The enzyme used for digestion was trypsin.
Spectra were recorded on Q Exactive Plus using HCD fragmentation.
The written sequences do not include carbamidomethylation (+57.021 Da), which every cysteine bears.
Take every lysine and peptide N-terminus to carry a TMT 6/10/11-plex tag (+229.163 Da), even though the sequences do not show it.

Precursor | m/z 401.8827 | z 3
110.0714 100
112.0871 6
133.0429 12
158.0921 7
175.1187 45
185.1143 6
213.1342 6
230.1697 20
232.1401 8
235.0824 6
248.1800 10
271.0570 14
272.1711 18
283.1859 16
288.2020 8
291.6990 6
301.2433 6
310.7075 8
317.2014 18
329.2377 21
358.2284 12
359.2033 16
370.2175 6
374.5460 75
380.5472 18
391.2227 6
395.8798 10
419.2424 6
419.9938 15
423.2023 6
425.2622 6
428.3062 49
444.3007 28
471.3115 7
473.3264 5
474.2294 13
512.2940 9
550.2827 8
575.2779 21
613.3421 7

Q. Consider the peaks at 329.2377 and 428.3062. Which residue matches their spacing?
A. The spacing comes out at 99.0685. That corresponds to valine (V), residue mass 99.0684.

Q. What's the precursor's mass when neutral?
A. 1202.626 Da. Working: subtract the proton mass 1.00728 from the m/z, then multiply by 3.

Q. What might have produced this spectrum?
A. VVHTDTM[Oxidation]R - 0.98

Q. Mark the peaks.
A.
m/z 110.0714: immonium H
m/z 112.0871: immonium R-NH3
m/z 158.0921: y_1-NH3
m/z 175.1187: y_1
m/z 230.1697: cleaved tag
m/z 283.1859: b_3(2+)
m/z 301.2433: a_1
m/z 329.2377: b_1
m/z 359.2033: y_3-CH4SO
m/z 380.5472: prec-CH4SO(3+)
m/z 391.2227: b_5(2+)
m/z 395.8798: prec-H2O(3+)
m/z 423.2023: y_3
m/z 428.3062: b_2
m/z 474.2294: y_4-CH4SO
m/z 575.2779: y_5-CH4SO